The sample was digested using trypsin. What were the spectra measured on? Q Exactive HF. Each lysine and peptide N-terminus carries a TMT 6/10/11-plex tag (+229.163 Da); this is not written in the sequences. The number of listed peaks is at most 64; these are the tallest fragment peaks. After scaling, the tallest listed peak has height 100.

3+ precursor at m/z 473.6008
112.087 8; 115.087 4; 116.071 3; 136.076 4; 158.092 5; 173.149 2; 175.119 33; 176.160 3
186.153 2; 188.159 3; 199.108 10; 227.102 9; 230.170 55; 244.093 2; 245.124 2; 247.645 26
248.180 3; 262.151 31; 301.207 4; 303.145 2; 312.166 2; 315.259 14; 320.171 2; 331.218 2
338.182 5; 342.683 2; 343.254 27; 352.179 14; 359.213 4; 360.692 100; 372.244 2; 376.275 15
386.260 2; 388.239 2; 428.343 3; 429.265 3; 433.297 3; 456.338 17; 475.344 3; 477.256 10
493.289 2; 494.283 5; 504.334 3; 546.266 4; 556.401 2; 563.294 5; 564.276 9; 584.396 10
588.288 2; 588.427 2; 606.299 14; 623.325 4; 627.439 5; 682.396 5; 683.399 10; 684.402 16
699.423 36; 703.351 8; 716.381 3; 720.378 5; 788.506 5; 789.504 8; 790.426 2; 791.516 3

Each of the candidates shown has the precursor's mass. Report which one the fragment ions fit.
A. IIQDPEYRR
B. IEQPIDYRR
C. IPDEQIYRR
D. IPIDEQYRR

Candidate A. Matched b and y fragment ions: 12 for A, 5 for B, 5 for C and 5 for D.

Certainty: secure, 99%
Ions assigned: 112.09 immonium R-NH3, 136.08 immonium Y, 158.09 y1-NH3, 175.12 y1, 199.11 int(PE-CO), 227.10 int(PE), 230.17 intact tag, 244.09 int(QD), 247.65 y3 2+, 312.17 y4 2+, 315.26 a1, 320.17 int(YR), 331.22 y2, 343.25 b1, 352.18 y5-NH3 2+, 360.69 y5 2+, 428.34 a2, 456.34 b2, 477.26 y3-NH3, 494.28 y3, 546.27 int(PEYR), 556.40 a3, 584.40 b3, 606.30 y4-NH3, 623.33 y4, 682.40 b4-NH3, 699.42 b4, 703.35 y5-NH3, 720.38 y5